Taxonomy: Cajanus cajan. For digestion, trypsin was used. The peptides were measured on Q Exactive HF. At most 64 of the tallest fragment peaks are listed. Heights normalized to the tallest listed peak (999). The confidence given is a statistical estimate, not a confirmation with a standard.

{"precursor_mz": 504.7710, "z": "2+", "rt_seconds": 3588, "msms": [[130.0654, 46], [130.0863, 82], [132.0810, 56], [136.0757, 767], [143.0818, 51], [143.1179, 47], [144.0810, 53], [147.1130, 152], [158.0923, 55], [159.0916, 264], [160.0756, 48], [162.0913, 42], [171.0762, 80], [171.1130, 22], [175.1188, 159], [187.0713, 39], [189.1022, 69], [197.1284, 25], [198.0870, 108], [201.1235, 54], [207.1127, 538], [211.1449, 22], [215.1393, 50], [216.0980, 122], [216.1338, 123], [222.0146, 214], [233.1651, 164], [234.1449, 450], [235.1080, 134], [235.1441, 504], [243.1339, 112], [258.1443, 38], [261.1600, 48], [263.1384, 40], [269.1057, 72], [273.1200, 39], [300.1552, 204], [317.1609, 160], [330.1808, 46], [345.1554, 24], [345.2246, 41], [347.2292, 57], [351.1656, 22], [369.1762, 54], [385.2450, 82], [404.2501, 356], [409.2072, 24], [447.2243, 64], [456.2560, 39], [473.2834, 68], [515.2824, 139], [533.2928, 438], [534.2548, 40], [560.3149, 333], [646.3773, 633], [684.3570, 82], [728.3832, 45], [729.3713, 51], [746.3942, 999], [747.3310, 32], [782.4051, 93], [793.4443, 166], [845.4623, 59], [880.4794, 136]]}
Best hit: GASFIEGISK (99%)
Modifications: none
Theoretical neutral mass: 1007.5288 Da
Precursor error: -1.3 ppm
Share of listed intensity explained: 35%
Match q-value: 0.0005
Marked peaks:
646.3773  y6
234.1449  y2
533.2928  y5
404.2501  y4
300.1552  IEG internal
793.4443  y7
147.1130  y1
515.2824  y5-H2O
880.4794  y8
216.1338  y2-H2O
216.0980  b3
198.0870  b3-H2O
130.0863  y1-NH3
447.2243  FIEG internal
347.2292  y3
258.1443  y5-H2O++
345.1554  b4-H2O